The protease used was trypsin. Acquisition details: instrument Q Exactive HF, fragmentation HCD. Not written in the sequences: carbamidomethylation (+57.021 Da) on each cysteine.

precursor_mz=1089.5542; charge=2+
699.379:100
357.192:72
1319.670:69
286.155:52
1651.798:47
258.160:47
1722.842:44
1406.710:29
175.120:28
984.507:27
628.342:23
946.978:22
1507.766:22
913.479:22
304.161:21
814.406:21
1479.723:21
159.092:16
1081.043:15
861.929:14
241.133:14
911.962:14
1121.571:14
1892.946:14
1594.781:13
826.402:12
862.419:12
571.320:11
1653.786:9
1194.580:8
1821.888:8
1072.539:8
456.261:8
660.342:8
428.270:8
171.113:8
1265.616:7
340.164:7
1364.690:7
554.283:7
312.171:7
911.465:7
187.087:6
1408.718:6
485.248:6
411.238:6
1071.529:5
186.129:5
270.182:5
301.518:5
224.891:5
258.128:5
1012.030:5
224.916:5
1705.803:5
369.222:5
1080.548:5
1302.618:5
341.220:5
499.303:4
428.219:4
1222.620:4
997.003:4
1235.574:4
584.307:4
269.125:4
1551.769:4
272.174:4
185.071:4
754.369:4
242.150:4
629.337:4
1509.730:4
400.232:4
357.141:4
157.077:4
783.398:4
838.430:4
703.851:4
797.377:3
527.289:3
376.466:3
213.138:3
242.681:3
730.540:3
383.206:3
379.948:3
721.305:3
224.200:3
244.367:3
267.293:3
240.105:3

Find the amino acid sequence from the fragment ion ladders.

The precursor at m/z 1089.5542 with charge 2+ has a neutral mass of 2177.094 Da.

The y series goes from the C-terminus, and its starting value is water plus a proton (19.018):
y1 175.120: +156.102 = R
y2 304.161: +129.041 = E
y? 571.320: +267.159 = residues not identified by this step
y? 628.342: +57.022 = G
y? 699.379: +71.037 = A
y? 814.406: +115.027 = D
y? 913.479: +99.073 = V
y? 984.507: +71.028 = A
y? 1121.571: +137.064 = H
y? 1222.620: +101.049 = T
y? 1319.670: +97.050 = P
y? 1406.710: +87.040 = S
y? 1507.766: +101.056 = T
y? 1594.781: +87.015 = S
y? 1651.798: +57.017 = G
y? 1722.842: +71.044 = A
y? 1892.946: +170.104 = maybe A + V, or G + L/I; order not shown
From the final y ion to the whole peptide (MH+): 285.16 = maybe E + R, or V + W; order not shown

b series, N-terminal end first, starting from the mass of a proton (1.007):
b2 286.155: +285.148 = maybe E + R, or V + W; order not shown
b3 357.192: +71.037 = A
b4 456.261: +99.069 = V
b5 527.289: +71.028 = A
b? 1194.580: +667.291 = residues not identified by this step
b? 1265.616: +71.036 = A
b? 1364.690: +99.074 = V
b? 1479.723: +115.033 = D

Combined: [285.148 Da]AVAGSTSPTHAVDAG[267.159 Da]ER. These steps give only the mass of each gap.

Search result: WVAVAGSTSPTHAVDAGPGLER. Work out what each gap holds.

- WV: calculated 285.148, observed 285.148
- PGL: calculated 267.158, observed 267.159
Its calculated mass is 2177.087 Da, and the precursor gives 2177.094.

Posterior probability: 0.99
Peak annotations: y7 = 699.379; b3 = 357.192; y13 = 1319.670; b2 = 286.155; y17 = 1651.798; a2 = 258.160; y18 = 1722.842; y14 = 1406.710; y1 = 175.120; y10 = 984.507; y6 = 628.342; y20++ = 946.978; y15 = 1507.766; y9 = 913.479; y2 = 304.161; y8 = 814.406; b15 = 1479.723; immonium W = 159.092; prec-NH3++ = 1081.043; y18++ = 861.929; y19++ isotope = 911.962; y11 = 1121.571; y20 = 1892.946; y16 = 1594.781; y17++ = 826.402; y5 = 571.320; b12 = 1194.580; y19 = 1821.888; b4 = 456.261; y13++ = 660.342; internal VA = 171.113; b13 = 1265.616; b14 = 1364.690; y5-NH3 = 554.283; y19++ = 911.465; internal VAV = 270.182; y18-NH3 = 1705.803; prec-H2O++ = 1080.548; internal VAVA = 341.220; a5 = 499.303; y12 = 1222.620; y15++ = 754.369; internal AVA = 242.150; y14++ = 703.851; y8-NH3 = 797.377; b5 = 527.289